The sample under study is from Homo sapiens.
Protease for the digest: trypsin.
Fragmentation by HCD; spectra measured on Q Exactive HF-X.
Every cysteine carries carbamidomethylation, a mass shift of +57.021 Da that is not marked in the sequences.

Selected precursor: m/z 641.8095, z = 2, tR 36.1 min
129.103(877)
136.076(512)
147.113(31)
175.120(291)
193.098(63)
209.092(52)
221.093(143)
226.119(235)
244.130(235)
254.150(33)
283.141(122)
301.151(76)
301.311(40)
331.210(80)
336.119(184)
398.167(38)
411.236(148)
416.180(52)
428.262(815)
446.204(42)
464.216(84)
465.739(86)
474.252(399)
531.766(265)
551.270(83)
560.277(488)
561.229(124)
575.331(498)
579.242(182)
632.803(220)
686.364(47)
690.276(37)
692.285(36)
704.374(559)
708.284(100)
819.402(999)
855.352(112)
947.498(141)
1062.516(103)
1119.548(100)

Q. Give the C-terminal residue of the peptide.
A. R (arginine).

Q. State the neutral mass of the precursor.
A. Take the m/z, subtract 1.00728, multiply what remains by 2, and you get 1281.604 Da.

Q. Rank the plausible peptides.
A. YGDKDEFPGVR
ID confidence: secure

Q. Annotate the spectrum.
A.
m/z 175.120: y1
m/z 331.210: y3
m/z 428.262: y4
m/z 575.331: y5
m/z 704.374: y6
m/z 819.402: y7
m/z 947.498: y8
m/z 474.252: y8^2
m/z 1062.516: y9
m/z 531.766: y9^2
m/z 1119.548: y10
m/z 560.277: y10^2
m/z 221.093: b2
m/z 336.119: b3
m/z 464.216: b4
m/z 579.242: b5
m/z 708.284: b6
m/z 855.352: b7
m/z 411.236: y4-17
m/z 686.364: y6-18
m/z 465.739: y8-17^2
m/z 551.270: y10-18^2
m/z 446.204: b4-18
m/z 561.229: b5-18
m/z 690.276: b6-18
m/z 193.098: a2
m/z 632.803: precursor-18^2
m/z 244.130: internal DK
m/z 254.150: internal PGV
m/z 301.151: internal GDK
m/z 416.180: internal GDKD
m/z 136.076: immonium Y

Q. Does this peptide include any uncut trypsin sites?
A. 1, on the C-terminal side of K4.

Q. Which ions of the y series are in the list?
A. y1, y3, y4, y5, y6, y7, y8, y9 and y10.

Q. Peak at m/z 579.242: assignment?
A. It is b5 at m/z 579.242: the first 5 residues (YGDKD), charge 1+.